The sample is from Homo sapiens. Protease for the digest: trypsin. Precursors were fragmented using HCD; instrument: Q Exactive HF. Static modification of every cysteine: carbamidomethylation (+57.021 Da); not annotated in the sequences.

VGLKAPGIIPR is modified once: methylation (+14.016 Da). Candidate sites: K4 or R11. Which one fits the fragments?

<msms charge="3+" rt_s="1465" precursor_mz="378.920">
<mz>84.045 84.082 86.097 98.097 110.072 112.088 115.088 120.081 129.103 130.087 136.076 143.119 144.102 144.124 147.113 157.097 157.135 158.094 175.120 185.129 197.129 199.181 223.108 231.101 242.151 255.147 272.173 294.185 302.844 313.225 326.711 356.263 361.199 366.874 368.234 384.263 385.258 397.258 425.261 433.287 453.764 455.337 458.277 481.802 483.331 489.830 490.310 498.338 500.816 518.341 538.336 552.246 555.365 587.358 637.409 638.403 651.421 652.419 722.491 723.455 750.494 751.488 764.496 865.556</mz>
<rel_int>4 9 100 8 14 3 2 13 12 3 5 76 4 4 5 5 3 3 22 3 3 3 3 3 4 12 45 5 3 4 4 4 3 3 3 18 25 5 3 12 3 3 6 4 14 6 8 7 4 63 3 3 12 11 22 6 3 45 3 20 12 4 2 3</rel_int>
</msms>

Checked against y2 at 272.173, y3 at 385.258 and y6 at 652.419: K4 fits, no fit for R11. Localized to K4: VGLK(+14.02)APGIIPR.

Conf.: high
Peaks accounted for: 175.120: y1, 272.173: y2, 385.258: y3, 498.338: y4, 555.365: y5, 652.419: y6, 326.711: y6++, 723.455: y7, 433.287: y8++, 489.830: y9++, 518.341: y10++, 157.097: b2, 483.331: b5, 637.409: b7, 750.494: b8, 158.094: y1-NH3, 255.147: y2-NH3, 368.234: y3-NH3, 538.336: y5-NH3, 129.103: a2, 455.337: a5, 313.225: internal-GLK(+14.02), 384.263: internal-GLK(+14.02)A, 86.097: Imm-L/I, 112.088: Imm-R-NH3